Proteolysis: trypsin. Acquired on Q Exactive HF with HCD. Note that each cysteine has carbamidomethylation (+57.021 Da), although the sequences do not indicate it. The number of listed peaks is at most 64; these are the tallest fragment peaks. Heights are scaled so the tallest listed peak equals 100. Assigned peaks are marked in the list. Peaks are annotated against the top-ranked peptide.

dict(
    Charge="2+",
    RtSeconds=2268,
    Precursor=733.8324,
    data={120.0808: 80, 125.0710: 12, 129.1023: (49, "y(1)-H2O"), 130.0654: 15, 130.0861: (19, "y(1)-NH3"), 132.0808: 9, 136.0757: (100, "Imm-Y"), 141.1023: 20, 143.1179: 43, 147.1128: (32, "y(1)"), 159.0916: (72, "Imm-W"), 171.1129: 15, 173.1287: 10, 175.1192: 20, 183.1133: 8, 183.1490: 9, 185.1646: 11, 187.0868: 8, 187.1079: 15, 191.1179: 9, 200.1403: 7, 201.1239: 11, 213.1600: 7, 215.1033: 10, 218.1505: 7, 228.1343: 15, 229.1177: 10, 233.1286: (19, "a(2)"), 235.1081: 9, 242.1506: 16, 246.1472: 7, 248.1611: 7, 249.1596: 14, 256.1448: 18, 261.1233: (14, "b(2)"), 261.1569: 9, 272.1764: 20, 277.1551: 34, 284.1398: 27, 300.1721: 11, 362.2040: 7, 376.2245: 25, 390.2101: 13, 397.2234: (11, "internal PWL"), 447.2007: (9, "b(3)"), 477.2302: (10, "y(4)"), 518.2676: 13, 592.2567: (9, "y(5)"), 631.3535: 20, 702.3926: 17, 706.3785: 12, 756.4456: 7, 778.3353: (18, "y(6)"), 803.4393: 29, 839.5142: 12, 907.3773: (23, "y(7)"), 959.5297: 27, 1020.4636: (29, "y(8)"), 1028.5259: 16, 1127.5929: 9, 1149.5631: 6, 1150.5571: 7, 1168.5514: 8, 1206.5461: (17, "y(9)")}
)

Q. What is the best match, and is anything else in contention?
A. YPWLEWDENSK (near certain)

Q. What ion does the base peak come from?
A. The ion Imm-Y gives the peak at m/z 136.0757; it corresponds to the immonium ion of tyrosine.